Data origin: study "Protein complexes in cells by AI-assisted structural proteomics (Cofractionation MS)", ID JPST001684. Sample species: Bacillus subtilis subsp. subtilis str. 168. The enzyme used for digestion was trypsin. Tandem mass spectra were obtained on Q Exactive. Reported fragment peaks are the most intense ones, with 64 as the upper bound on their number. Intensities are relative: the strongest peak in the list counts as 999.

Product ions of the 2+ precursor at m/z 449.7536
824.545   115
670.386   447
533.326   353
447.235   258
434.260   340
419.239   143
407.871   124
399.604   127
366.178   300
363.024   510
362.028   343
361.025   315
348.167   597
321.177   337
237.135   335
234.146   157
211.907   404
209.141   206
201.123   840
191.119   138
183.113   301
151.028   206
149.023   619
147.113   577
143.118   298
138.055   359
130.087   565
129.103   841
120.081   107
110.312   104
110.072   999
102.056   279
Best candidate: EVHVISSK
P(correct): 0.99
Lower-ranked matches: n/a
Protein match: Single-stranded-DNA-specific exonuclease RecJ (recJ, O32044); Taxon: Bacillus subtilis; Order not shown by the fragments: E1-V2
Peak assignments: y1 = 147.113 | y2 = 234.146 | y3 = 321.177 | y4 = 434.260 | y5 = 533.326 | y6 = 670.386 | b3 = 366.178 | y1-H2O = 129.103 | y1-NH3 = 130.087 | b3-H2O = 348.167 | b4-H2O = 447.235 | a1 = 102.056 | a2 = 201.123 | internal-VH-CO = 209.141 | internal-VH = 237.135 | Imm-H = 110.072